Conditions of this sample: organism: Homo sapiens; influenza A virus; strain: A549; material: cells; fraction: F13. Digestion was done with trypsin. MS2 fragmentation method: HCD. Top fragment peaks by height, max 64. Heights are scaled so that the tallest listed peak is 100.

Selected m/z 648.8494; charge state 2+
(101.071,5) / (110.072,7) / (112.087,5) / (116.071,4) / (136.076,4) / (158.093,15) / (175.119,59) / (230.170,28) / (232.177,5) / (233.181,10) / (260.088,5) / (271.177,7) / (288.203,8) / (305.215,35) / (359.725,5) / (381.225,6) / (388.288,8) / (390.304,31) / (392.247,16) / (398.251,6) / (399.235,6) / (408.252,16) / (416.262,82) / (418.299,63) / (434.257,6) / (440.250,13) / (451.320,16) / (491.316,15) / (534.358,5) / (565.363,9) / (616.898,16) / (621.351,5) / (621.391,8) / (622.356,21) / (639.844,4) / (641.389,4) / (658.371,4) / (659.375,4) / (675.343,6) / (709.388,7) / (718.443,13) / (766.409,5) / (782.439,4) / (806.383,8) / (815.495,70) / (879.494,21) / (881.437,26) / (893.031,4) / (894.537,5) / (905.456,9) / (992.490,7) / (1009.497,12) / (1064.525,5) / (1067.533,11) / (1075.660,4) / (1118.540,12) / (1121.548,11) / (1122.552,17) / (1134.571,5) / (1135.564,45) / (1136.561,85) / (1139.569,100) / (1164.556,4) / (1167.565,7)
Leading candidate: [+304.2071]-SVMSGDQLR
ID confidence: confident
Mods: a TMTpro tag on the N-terminus
Elemental formula: C47[13C]7H94N14[15N]2O18S
Cleavages seen: 8 of 8
Taxon: Homo sapiens
Neutral mass: 1295.684 Da
Order not shown by the fragments: none
Marked peaks:
| m/z | ion |
|---|---|
| 101.071 | imm Q |
| 112.087 | imm R-NH3 |
| 158.093 | y1-NH3 |
| 175.119 | y1 |
| 260.088 | int SGD |
| 271.177 | y2-NH3 |
| 288.203 | y2 |
| 305.215 | cleaved tag |
| 392.247 | b1 |
| 398.251 | y3-H2O |
| 399.235 | y3-NH3 |
| 416.262 | y3 |
| 491.316 | b2 |
| 622.356 | b3 |
| 639.844 | precursor-H2O^2 |
| 675.343 | y6 |
| 709.388 | b4 |
| 766.409 | b5 |
| 806.383 | y7 |
| 881.437 | b6 |
| 905.456 | y8 |
| 1009.497 | b7 |